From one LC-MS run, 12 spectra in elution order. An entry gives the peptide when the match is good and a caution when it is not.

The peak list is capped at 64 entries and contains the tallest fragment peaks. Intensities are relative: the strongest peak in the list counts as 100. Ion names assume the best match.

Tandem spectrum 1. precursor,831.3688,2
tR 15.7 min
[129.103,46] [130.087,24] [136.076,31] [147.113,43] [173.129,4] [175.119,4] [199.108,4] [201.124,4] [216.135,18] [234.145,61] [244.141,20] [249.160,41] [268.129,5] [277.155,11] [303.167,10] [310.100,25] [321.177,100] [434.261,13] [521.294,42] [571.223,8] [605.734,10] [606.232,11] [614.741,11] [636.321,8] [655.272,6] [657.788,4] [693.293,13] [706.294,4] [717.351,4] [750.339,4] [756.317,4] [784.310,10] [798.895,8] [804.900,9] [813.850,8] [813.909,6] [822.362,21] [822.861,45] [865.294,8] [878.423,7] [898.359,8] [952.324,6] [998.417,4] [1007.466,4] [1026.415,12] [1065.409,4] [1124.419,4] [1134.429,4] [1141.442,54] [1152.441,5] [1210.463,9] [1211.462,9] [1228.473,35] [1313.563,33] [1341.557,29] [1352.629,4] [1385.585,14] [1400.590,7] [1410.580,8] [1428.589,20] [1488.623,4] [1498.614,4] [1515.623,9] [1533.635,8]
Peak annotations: {"147.113": "y1", "234.145": "y2", "321.177": "y3", "521.294": "y5", "636.321": "y6", "1533.635": "y14", "216.135": "b2", "303.167": "b3", "1026.415": "b9", "1141.442": "b10", "571.223": "b10^2", "1341.557": "b12", "1428.589": "b13", "1515.623": "b14", "129.103": "y1-H2O", "130.087": "y1-NH3", "199.108": "b2-NH3", "1124.419": "b10-NH3", "1410.580": "b13-H2O", "706.294": "b13-NH3^2", "1498.614": "b14-NH3", "1313.563": "a12", "1400.590": "a13", "822.362": "precursor-H2O^2", "822.861": "precursor-NH3^2", "173.129": "internal-IS-CO", "201.124": "internal-IS", "136.076": "imm. Y"}
Ranked matches:
1. KSSYMQDS[Formyl]ADISSSK (prob. 75%)
Measured neutral mass: 1660.723 Da

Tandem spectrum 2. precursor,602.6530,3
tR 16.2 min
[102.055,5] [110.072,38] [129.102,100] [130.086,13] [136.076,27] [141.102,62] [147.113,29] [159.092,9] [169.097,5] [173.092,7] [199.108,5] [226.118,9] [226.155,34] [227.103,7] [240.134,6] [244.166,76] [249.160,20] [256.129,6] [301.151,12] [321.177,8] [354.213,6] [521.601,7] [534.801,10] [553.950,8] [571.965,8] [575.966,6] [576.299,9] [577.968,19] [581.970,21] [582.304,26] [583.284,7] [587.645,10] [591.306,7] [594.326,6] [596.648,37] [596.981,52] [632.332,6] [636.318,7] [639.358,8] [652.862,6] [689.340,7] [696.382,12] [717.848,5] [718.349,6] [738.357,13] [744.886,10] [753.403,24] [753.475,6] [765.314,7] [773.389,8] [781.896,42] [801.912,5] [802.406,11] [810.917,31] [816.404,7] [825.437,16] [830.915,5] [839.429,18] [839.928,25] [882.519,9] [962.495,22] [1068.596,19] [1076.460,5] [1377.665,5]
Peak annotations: {"147.113": "y1", "244.166": "y2", "753.475": "y6", "882.519": "y7", "1068.596": "y8", "534.801": "y8^2", "652.862": "y10^2", "696.382": "y11^2", "753.403": "y12^2", "810.917": "y13^2", "301.151": "b2", "738.357": "b6", "717.848": "b11^2", "781.896": "b12^2", "129.102": "y1-H2O", "130.086": "y1-NH3", "226.155": "y2-H2O", "594.326": "y9-H2O^2", "744.886": "y12-NH3^2", "801.912": "y13-H2O^2", "802.406": "y13-NH3^2", "583.284": "b5-H2O", "773.389": "b12-NH3^2", "596.648": "precursor-H2O^3", "596.981": "precursor-NH3^3", "226.118": "internal-PQ", "354.213": "internal-PQK", "102.055": "imm. E", "110.072": "imm. H", "159.092": "imm. W", "718.349": "b11^2 M+1"}
Ranked matches:
1. K[Carbamidomethyl]DNSVHWERPQKPK (prob. 70%)
Measured neutral mass: 1804.937 Da

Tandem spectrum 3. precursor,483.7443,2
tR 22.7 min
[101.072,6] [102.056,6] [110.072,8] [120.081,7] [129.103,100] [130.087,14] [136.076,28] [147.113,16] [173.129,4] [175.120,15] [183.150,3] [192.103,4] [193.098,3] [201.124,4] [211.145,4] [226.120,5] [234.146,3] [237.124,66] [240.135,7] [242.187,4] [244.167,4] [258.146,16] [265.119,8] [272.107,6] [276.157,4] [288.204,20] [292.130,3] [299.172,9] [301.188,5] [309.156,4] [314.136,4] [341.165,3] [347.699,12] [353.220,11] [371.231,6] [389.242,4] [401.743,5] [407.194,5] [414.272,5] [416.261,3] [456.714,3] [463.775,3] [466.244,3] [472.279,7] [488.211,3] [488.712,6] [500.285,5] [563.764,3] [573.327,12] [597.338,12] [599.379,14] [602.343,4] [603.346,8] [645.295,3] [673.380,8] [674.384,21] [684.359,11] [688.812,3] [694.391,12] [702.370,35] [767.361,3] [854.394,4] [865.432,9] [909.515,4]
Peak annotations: no assignments
Ranked matches: no peptide assigned
Measured neutral mass: 965.474 Da

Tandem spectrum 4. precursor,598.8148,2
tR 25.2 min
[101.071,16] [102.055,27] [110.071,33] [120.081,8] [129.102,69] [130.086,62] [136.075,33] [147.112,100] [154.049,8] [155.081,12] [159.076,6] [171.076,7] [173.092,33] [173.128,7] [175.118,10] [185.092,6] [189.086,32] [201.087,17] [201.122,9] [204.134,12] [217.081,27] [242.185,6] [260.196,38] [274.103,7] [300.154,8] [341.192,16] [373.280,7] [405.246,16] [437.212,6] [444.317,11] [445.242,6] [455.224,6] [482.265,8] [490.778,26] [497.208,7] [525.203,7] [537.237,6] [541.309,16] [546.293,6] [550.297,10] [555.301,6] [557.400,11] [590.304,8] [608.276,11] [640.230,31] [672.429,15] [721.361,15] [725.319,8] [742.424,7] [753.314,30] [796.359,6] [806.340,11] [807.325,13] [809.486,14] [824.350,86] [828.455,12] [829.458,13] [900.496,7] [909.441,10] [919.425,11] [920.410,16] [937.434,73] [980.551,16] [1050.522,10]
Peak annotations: {"147.112": "y1", "260.196": "y2", "373.280": "y3", "444.317": "y4", "557.400": "y5", "672.429": "y6", "809.486": "y7", "405.246": "y7^2", "980.551": "y9", "490.778": "y9^2", "555.301": "y10^2", "217.081": "b2", "274.103": "b3", "525.203": "b5", "640.230": "b6", "753.314": "b7", "824.350": "b8", "937.434": "b9", "1050.522": "b10", "129.102": "y1-H2O", "130.086": "y1-NH3", "242.185": "y2-H2O", "482.265": "y9-NH3^2", "546.293": "y10-H2O^2", "806.340": "b8-H2O", "807.325": "b8-NH3", "919.425": "b9-H2O", "920.410": "b9-NH3", "189.086": "a2", "497.208": "a5", "725.319": "a7", "796.359": "a8", "909.441": "a9", "590.304": "precursor-NH3^2", "300.154": "internal-DIA", "437.212": "internal-HDIA", "102.055": "imm. E", "110.071": "imm. H"}
Ranked matches:
1. SEGNHDIALIK (prob. 99%)
Precursor mass error: -3.9 ppm | Source protein: Plasma kallikrein (KLKB1, P03952) | Position in protein: 478-488 | Measured neutral mass: 1195.615 Da | Order not fixed by the main ion series: none

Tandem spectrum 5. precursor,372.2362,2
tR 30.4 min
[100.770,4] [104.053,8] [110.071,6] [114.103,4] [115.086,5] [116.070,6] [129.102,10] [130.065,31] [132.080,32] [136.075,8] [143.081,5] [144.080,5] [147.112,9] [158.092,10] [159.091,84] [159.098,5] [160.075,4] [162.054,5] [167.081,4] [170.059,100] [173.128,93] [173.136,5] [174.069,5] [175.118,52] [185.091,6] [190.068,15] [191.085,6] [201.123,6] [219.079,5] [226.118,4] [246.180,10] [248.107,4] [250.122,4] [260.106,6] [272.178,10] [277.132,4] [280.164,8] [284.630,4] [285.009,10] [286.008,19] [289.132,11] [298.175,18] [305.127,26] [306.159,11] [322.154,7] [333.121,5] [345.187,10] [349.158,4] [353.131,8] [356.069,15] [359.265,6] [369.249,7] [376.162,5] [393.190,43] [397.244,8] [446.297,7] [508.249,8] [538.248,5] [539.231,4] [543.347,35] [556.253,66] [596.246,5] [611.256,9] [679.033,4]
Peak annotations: {"147.112": "y1", "246.180": "y2", "359.265": "y3", "446.297": "y4", "543.347": "y5", "272.178": "y5^2", "201.123": "b2", "298.175": "b3", "129.102": "y1-H2O", "280.164": "b3-H2O", "173.128": "a2", "397.244": "internal-PSLV"}
Ranked matches:
1. SLPSLVK (prob. 55%)
Measured neutral mass: 742.458 Da

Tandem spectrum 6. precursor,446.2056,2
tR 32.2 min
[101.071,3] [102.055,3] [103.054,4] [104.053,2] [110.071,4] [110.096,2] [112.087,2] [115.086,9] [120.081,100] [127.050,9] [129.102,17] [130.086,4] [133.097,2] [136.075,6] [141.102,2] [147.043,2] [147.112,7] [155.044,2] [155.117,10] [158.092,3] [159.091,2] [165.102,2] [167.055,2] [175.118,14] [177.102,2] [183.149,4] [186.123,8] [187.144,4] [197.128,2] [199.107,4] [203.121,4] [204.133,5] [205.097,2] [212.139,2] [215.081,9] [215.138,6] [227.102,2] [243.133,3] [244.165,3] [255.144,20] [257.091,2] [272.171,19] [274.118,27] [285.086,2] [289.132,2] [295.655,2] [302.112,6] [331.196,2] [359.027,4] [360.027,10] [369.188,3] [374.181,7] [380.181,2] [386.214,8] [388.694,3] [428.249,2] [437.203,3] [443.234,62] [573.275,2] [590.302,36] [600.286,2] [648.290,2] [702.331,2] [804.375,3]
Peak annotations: {"175.118": "y1", "272.171": "y2", "386.214": "y3", "443.234": "y4", "590.302": "y5", "295.655": "y5^2", "369.188": "y6^2", "155.044": "b2", "302.112": "b3", "158.092": "y1-NH3", "255.144": "y2-NH3", "573.275": "y5-NH3", "127.050": "a2", "274.118": "a3", "437.203": "precursor-H2O^2", "177.102": "internal-GF-CO", "205.097": "internal-GF", "112.087": "imm. R-NH3", "120.081": "imm. F"}
Ranked matches:
1. D[Dehydrated]GFFGNPR (prob. 75%)
Measured neutral mass: 890.397 Da

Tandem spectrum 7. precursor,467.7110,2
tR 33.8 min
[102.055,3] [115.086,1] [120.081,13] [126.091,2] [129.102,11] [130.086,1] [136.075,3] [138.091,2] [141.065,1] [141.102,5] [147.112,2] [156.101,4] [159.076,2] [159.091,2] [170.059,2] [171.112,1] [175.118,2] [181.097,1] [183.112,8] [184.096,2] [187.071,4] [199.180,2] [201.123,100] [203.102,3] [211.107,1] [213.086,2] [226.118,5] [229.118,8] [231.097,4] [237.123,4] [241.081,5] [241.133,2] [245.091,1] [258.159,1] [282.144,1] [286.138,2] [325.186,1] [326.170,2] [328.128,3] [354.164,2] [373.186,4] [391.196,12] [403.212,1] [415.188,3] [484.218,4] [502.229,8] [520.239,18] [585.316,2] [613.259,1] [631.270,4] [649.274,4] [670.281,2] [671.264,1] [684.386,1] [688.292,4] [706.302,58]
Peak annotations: {"147.112": "y1", "391.196": "y3", "520.239": "y4", "649.274": "y5", "706.302": "y6", "229.118": "b2", "286.138": "b3", "129.102": "y1-H2O", "130.086": "y1-NH3", "373.186": "y3-H2O", "502.229": "y4-H2O", "631.270": "y5-H2O", "688.292": "y6-H2O", "211.107": "b2-H2O", "201.123": "a2", "159.076": "internal-GE-CO", "171.112": "internal-LG", "187.071": "internal-GE", "245.091": "internal-N[Ammonia-loss]F", "102.055": "imm. E", "120.081": "imm. F"}
Ranked matches:
1. DLGEEN[Ammonia-loss]FK (prob. 75%)
Measured neutral mass: 933.407 Da

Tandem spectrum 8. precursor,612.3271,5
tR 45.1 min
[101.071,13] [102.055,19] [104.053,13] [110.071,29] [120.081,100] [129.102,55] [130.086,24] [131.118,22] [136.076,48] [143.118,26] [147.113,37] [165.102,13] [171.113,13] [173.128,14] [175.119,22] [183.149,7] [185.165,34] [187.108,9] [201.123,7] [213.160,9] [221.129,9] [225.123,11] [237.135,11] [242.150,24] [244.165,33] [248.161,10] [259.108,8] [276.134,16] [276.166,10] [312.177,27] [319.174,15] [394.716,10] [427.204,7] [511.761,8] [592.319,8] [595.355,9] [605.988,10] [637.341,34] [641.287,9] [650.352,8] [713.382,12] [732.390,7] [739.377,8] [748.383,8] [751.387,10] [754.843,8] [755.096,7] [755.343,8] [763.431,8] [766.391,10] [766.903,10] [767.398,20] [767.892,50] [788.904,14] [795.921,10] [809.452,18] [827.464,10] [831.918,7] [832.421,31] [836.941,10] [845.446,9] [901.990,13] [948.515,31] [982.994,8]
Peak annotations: {"175.119": "y1", "312.177": "y2", "427.204": "y3", "637.341": "y5", "319.174": "y5^2", "751.387": "y6", "213.160": "b2", "845.446": "b14^2", "901.990": "b15^2", "836.941": "b14-NH3^2", "185.165": "a2", "242.150": "internal-GAI", "101.071": "imm. Q", "102.055": "imm. E", "110.071": "imm. H", "136.076": "imm. Y"}
Ranked matches:
1. VLQIEK[Carbamidomethyl]EGAIHREELVYELNPLDHR (prob. 20%)
2. VLQIEKEGAIH[Carbamidomethyl]REELVYELNPLDHR (prob. 10%)
Measured neutral mass: 3056.599 Da

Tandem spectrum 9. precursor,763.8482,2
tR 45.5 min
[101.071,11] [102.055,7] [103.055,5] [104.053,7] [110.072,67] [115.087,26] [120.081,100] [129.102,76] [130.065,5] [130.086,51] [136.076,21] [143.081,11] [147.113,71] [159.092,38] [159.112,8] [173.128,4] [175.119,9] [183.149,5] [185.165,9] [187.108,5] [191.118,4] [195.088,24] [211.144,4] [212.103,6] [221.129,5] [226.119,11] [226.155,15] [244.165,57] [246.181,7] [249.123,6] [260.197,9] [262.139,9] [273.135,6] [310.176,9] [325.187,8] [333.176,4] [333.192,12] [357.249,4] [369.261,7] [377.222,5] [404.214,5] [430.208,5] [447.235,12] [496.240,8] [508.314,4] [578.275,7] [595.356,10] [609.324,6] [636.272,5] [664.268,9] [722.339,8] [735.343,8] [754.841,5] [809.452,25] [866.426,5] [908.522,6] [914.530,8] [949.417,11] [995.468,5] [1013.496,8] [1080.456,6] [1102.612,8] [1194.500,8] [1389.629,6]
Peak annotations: {"147.113": "y1", "333.192": "y2", "447.235": "y3", "578.275": "y4", "1389.629": "y12", "195.088": "b2", "664.268": "b7", "949.417": "b9", "1080.456": "b10", "1194.500": "b11", "129.102": "y1-H2O", "130.086": "y1-NH3", "430.208": "y3-NH3", "636.272": "a7", "754.841": "precursor-H2O^2", "104.053": "imm. M", "110.072": "imm. H", "159.092": "imm. W"}
Ranked matches:
1. HGTDD[Dehydrated]GVVWMNWK (prob. 35%)
2. HGTD[Dehydrated]DGVVWMNWK (prob. 35%)
3. HGT[Dehydrated]DDGVVWMNWK (prob. 20%)
Source protein: Fibrinogen beta chain (FGB, P02675) | Position in protein: 459-471 | Measured neutral mass: 1525.682 Da

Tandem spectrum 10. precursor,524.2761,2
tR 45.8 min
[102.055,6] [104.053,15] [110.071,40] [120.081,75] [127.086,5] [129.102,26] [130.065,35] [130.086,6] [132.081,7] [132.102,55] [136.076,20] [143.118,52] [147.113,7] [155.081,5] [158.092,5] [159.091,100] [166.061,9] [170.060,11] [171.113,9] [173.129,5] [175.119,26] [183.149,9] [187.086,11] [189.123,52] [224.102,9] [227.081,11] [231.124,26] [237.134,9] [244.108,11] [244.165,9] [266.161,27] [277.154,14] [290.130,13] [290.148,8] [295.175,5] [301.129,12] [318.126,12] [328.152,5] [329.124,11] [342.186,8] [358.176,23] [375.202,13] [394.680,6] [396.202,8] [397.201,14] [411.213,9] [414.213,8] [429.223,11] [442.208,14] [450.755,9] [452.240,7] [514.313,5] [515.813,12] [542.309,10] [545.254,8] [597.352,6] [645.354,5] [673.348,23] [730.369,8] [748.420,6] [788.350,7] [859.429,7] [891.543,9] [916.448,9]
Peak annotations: {"132.102": "y1", "189.123": "y2", "375.202": "y3", "266.161": "b2", "429.223": "b3", "542.309": "b4", "673.348": "b5", "859.429": "b6", "916.448": "b7", "171.113": "y2-H2O", "411.213": "b3-H2O", "514.313": "a4", "645.354": "a5", "414.213": "internal-HYL", "545.254": "internal-HYLM", "104.053": "imm. M", "110.071": "imm. H", "136.076": "imm. Y", "159.091": "imm. W"}
Ranked matches:
1. KHYLMWGL (prob. 99%)
Precursor mass error: +0.5 ppm | Source protein: Complement C3 (C3, P01024) | Position in protein: 1600-1607 | Measured neutral mass: 1046.538 Da | Order not fixed by the main ion series: K1-H2

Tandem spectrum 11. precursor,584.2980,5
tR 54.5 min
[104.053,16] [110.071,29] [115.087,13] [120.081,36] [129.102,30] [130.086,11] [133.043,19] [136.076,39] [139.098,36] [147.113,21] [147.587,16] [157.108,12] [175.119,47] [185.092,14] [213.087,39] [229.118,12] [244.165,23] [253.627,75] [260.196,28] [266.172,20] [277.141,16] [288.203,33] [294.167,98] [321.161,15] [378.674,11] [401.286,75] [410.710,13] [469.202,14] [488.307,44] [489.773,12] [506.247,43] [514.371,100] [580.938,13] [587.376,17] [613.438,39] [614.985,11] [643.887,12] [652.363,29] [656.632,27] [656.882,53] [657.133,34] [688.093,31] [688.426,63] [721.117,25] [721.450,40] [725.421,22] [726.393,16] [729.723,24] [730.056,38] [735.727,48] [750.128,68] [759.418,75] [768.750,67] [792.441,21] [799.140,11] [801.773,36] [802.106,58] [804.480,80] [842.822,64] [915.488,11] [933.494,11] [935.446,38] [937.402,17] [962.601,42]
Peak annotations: {"147.113": "y1", "260.196": "y2", "488.307": "y4", "587.376": "y5", "688.426": "y6", "410.710": "b7^2", "933.494": "b8", "935.446": "b15^2", "129.102": "y1-H2O", "130.086": "y1-NH3", "915.488": "b8-H2O", "104.053": "imm. M", "110.071": "imm. H", "120.081": "imm. F", "133.043": "imm. C(cam)", "136.076": "imm. Y"}
Ranked matches:
1. MSLHHLTIPYFRDEELSC[Carbamidomethyl]TVVELK (prob. 90%)
Precursor mass error: +0.8 ppm | Source protein: Alpha-1-antichymotrypsin (SERPINA3, P01011) | Position in protein: 244-267 | Measured neutral mass: 2916.454 Da | Order not fixed by the main ion series: M1-T7, P9-E15, L16-C18, V21-E22

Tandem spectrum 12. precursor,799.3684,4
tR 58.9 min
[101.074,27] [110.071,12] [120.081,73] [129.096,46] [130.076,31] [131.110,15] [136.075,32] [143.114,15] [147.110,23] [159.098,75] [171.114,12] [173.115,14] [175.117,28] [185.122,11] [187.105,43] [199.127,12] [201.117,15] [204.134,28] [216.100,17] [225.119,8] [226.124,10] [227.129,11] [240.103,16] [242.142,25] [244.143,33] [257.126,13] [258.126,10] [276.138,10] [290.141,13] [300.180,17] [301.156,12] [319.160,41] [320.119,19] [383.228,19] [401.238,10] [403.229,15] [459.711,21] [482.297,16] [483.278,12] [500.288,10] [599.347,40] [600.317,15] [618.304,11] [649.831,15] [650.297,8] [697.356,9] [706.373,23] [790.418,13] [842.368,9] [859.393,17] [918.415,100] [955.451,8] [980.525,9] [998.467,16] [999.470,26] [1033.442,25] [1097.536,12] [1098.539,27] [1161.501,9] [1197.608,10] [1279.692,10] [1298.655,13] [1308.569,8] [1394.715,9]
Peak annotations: {"175.117": "y1", "403.229": "y3", "599.347": "y5", "300.180": "y5^2", "918.415": "y7", "459.711": "y7^2", "1033.442": "y8", "1161.501": "y9", "1308.569": "y10", "859.393": "b7", "842.368": "b7-NH3", "955.451": "b8-NH3", "500.288": "internal-WLLS", "120.081": "imm. F"}
Ranked matches:
1. LQETSNWLLSQQQADGSFQDPC[Cysteinyl]PVLDR (prob. 40%)
Measured neutral mass: 3193.444 Da

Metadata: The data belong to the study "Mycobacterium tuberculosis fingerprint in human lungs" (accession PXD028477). Species listed for the study: Homo sapiens and Mycobacterium tuberculosis H37Rv. Sample details: material: exhaled breath condensate; extract: total protein, trypsin digest. Peptides were generated by digestion with trypsin. Instrument = Q Exactive HF-X.